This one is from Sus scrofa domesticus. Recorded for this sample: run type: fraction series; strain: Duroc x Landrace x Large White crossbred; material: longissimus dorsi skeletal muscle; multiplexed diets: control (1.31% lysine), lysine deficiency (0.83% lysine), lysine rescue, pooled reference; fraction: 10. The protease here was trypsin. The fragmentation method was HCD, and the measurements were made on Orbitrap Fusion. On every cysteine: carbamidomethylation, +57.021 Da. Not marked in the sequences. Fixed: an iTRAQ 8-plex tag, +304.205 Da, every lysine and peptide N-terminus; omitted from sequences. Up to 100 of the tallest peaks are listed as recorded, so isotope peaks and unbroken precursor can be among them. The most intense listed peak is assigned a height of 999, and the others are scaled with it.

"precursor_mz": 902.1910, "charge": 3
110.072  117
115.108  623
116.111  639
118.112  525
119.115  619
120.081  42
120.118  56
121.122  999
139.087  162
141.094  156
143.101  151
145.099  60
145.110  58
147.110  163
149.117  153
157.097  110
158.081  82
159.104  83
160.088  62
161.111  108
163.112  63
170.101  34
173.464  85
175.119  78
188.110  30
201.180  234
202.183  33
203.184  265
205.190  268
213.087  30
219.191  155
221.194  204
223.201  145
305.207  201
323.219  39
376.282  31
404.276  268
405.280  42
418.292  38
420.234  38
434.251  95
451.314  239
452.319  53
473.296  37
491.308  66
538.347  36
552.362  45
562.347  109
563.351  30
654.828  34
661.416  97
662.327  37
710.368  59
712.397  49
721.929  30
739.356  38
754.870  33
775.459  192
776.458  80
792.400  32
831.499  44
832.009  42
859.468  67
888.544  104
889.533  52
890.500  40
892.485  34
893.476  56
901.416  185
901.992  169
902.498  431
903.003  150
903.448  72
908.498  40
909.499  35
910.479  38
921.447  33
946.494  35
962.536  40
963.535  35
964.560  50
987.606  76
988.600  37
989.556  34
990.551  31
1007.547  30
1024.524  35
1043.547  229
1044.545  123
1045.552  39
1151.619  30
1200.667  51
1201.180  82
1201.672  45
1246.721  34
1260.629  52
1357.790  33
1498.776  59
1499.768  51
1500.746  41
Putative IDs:
  VSAVNIVGQGKPSFCTK: 99%
Modified residues: only the fixed ones | Calculated monoisotopic mass: 2703.5510 Da | Backbone bonds with an ion: 13 of 16 | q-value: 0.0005 | Observed mass: 2703.551 Da | Order not fixed by the main ion series: G8-K11
Identified fragments:
m/z 115.108: tag reporter
m/z 116.111: tag reporter
m/z 118.112: tag reporter
m/z 119.115: tag reporter
m/z 120.118: tag reporter
m/z 121.122: tag reporter
m/z 376.282: a1
m/z 404.276: b1
m/z 405.280: b1 M+1
m/z 451.314: y1
m/z 452.319: y1 M+1
m/z 473.296: b2-H2O
m/z 491.308: b2
m/z 552.362: y2
m/z 562.347: b3
m/z 563.351: b3 M+1
m/z 661.416: b4
m/z 712.397: y3
m/z 775.459: b5
m/z 776.458: b5 M+1
m/z 831.499: b11++
m/z 859.468: y4
m/z 888.544: b6
m/z 946.494: y5
m/z 987.606: b7
m/z 1043.547: y6
m/z 1044.545: y6 M+1
m/z 1045.552: y6 M+2